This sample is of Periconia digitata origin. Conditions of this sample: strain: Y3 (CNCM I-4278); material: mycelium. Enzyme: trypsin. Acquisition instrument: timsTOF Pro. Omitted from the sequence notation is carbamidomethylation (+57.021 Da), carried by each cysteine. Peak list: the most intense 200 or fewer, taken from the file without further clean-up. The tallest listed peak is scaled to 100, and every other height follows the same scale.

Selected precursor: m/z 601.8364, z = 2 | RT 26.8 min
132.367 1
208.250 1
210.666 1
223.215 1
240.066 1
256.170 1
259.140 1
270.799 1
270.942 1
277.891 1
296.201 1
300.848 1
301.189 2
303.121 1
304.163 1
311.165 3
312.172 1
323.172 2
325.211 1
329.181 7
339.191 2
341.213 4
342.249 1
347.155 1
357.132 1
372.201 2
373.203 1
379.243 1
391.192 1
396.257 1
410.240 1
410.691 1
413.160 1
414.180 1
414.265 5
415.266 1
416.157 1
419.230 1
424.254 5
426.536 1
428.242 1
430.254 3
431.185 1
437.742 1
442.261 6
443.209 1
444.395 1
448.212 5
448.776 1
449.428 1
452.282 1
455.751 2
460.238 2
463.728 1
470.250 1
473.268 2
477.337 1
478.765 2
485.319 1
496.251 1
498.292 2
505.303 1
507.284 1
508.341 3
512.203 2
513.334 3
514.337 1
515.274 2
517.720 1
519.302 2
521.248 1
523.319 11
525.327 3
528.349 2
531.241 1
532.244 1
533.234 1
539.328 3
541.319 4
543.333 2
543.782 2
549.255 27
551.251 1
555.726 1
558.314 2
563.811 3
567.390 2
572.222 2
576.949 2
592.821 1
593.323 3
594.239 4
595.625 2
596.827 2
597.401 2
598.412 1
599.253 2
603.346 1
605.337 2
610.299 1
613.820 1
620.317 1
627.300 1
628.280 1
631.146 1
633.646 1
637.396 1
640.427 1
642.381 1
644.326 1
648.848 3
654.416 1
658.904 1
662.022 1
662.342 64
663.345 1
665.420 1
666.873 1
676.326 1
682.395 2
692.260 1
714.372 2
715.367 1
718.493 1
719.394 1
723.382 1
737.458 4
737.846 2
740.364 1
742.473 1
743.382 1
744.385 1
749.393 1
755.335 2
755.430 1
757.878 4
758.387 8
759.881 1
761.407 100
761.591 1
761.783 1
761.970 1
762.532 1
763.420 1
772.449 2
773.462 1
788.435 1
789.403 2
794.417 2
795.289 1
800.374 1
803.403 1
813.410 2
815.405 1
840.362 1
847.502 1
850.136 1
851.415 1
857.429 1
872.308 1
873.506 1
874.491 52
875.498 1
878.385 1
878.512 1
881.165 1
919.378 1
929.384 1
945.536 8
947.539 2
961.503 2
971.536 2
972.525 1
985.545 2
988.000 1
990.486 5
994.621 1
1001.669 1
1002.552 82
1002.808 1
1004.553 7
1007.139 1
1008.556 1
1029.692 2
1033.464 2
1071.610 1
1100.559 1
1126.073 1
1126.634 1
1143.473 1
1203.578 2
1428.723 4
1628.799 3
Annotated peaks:
ion	m/z
y2	304.163
y3	391.192
y4	448.212
y5	549.255
y6	662.342
y7	761.407
y8	874.491
y8++	437.742
y9	945.536
y9++	473.268
y10	1002.552
y11++	558.314
b4	329.181
b5	442.261
b7	654.416
y4-NH3	431.185
y5-H2O	531.241
y6-H2O	644.326
y7-H2O++	372.201
y10-NH3	985.545
b4-H2O	311.165
b5-H2O	424.254
b6-H2O	523.319
b8-H2O	737.458
a5	414.265
prec-H2O++	592.821
prec-NH3++	593.323
GAIV internal	341.213
a5 M+1	415.266
y5-H2O M+1	532.244
y6 M+1	663.345
y8 M+1	875.498
Interpretation: SIGAIVLTGSER, probability 0.99
Chemical formula: C51H91N15O18
Mass error: -7.0 ppm
Matched intensity: 65%
Source protein: Probable enoyl-CoA hydratase, mitochondrial (PDIGIT_LOCUS13479, A0A9W4URV5)
Species: Periconia digitata
Precursor neutral mass: 1201.658 Da
Order not shown by the fragments: E11-R12